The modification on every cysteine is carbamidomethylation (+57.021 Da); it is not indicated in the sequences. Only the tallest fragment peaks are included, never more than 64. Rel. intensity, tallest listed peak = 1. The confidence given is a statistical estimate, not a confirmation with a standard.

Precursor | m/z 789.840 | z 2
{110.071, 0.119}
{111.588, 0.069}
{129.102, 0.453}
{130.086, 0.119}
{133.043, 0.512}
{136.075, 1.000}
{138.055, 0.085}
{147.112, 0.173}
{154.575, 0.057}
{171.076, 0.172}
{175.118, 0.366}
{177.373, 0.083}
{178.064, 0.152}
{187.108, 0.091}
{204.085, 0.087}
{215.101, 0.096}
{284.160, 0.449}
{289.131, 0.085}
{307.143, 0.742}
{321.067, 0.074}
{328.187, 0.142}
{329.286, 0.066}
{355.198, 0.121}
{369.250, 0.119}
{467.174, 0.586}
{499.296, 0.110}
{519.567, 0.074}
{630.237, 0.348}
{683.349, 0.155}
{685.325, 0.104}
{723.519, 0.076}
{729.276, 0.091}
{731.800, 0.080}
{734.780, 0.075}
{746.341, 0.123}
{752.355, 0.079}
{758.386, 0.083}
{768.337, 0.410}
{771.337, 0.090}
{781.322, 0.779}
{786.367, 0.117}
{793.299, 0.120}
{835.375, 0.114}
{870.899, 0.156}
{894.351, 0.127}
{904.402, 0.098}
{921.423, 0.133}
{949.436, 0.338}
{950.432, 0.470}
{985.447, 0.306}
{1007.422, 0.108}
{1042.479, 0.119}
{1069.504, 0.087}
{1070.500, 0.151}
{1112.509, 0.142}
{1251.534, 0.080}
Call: [Carbamyl]-RENELTYYCCK
Estimated confidence: very strong, 99%
Modifications: carbamylation on the N-terminus; Calculated mass: 1577.6603 Da; Share of listed intensity explained: 52%; Backbone bonds with an ion: 7 of 10; From protein: CD59 glycoprotein (CD59, P13987); Species: Homo sapiens; Neutral mass: 1577.665 Da; Order not shown by the fragments: R1-E4
Ion assignments: 147.112: y1, 307.143: y2, 467.174: y3, 630.237: y4, 793.299: y5, 894.351: y6, 1007.422: y7, 685.325: b5, 786.367: b6, 949.436: b7, 1112.509: b8, 129.102: y1-18, 130.086: y1-17, 289.131: y2-18, 781.322: p-17^2, 321.067: internal CC, 133.043: immonium C(cam), 136.075: immonium Y

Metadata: Sampled organism(s): Homo sapiens. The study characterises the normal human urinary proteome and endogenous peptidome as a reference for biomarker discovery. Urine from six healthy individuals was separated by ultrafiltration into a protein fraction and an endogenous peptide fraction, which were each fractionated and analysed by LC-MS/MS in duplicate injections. Experimental condition: material: urine; clinical group: healthy; extract: protein fraction (ultrafiltration retentate, digested); fraction: fraction 6; method: LC-MS/MS, Q Exactive. Fragmentation | HCD.